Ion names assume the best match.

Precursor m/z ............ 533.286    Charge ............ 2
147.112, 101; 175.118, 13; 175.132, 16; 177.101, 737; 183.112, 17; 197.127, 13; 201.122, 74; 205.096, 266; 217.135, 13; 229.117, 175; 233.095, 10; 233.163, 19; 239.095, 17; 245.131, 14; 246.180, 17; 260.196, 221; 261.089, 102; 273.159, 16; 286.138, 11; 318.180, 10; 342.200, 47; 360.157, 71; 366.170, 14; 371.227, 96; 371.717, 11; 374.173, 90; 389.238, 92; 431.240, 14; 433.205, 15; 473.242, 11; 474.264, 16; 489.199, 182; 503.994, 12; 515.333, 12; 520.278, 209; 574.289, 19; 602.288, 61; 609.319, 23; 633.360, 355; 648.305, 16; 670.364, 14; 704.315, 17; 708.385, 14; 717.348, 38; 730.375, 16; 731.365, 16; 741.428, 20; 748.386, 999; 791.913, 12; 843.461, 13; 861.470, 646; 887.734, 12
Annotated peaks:
mz,ion
147.112,y1+
260.196,y2+
389.238,y3+
520.278,y4+
633.360,y5+
748.386,y6+
861.470,y7+
431.240,y7++
205.096,b2+
318.180,b3+
433.205,b4+
371.227,y3-H2O+
730.375,y6-H2O+
731.365,y6-NH3+
843.461,y7-H2O+
177.101,a2+
201.122,int(ID-CO)
217.135,int(LM-CO)
229.117,int(ID)
233.095,int(ME-CO)
245.131,int(LM)
261.089,int(ME)
342.200,int(IDL)
360.157,int(DLM)
374.173,int(LME)
473.242,int(IDLM)
489.199,int(DLME)
Best hit: GFIDLMELK
Probability correct: 0.50
Could also be: GFLDIMEIK, probability 0.50
The sequence fits with Ile and with Leu.
Precursor neutral mass: 1064.557 Da

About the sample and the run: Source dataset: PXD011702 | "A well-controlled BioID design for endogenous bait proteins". The sample is from Homo sapiens. Sample conditions: strain: HCT116; material: cells; treatment: doxorubicin and biotin; dose: doxorubicin 1 µM; biotin 50 µM; time: 24 h; medium: McCoy's 5A with dialyzed FBS; extract: streptavidin enrichment of biotinylated proteins. Protease for the digest: trypsin. Data were collected on Q Exactive. Note that fragments of known charge are reported as if singly charged.